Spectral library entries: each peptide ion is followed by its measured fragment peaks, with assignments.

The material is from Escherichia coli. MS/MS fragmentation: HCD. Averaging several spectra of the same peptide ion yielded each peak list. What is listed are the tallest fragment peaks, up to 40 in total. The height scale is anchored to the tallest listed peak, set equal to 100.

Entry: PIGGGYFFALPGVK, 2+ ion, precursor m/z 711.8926
	(101.072, 10.7%)
	(116.071, 7.8%)
	(120.081, 24.5%) (imm F)
	(129.103, 11.3%) (y1-H2O)
	(136.076, 14.1%) (imm Y)
	(147.113, 11.3%) (y1)
	(155.082, 10.3%) (int PG)
	(159.092, 6.9%)
	(183.150, 100.0%) (a2)
	(199.181, 11.5%)
	(201.124, 6.9%)
	(203.103, 16.0%)
	(211.145, 23.5%) (b2)
	(215.139, 16.6%)
	(227.103, 8.4%)
	(227.176, 9.0%)
	(228.135, 14.6%) (int IGG)
	(229.156, 20.9%) (y2-NH3)
	(230.114, 11.7%)
	(233.165, 10.8%)
	(243.134, 10.2%)
	(244.130, 23.4%)
	(244.166, 6.7%)
	(254.150, 8.3%) (int PGV)
	(261.160, 10.2%)
	(263.139, 9.1%)
	(268.166, 7.4%) (b3)
	(284.124, 6.7%)
	(315.204, 8.4%)
	(318.182, 16.1%)
	(341.220, 23.7%)
	(355.235, 7.4%)
	(386.218, 9.0%)
	(400.257, 63.5%) (y4)
	(513.342, 7.5%) (y5)
	(584.378, 6.3%) (y6)
	(714.424, 6.4%) (y7-NH3)
	(731.448, 7.0%) (y7)
	(878.515, 8.3%) (y8)
	(1212.643, 32.4%) (y12)
Assignment confidence: almost certain